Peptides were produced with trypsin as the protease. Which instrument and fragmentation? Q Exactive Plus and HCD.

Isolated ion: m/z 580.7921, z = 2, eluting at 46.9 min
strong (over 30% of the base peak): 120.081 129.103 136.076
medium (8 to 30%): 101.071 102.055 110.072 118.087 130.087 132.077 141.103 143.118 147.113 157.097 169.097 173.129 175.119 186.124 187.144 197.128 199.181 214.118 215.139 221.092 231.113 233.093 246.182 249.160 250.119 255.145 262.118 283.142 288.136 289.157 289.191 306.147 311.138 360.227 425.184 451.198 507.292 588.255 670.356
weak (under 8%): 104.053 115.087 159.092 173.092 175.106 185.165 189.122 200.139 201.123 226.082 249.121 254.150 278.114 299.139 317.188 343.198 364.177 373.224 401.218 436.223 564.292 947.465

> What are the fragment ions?
Imm-Y = 136.076, Imm-F = 120.081, y1-H2O = 129.103, y1 = 147.113, y4 = 507.292, b3 = 214.118, y1-NH3 = 130.087, internal YFN = 425.184, y5 = 670.356, y2 = 246.182, a3 = 186.124, y3 = 360.227, b4-NH3 = 311.138, y7 = 947.465, y3-NH3 = 343.198

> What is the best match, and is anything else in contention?
GGVNYYFNVK [confident]

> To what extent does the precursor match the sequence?
Calculation gives m/z 580.7904, hence an error of +3.0 ppm.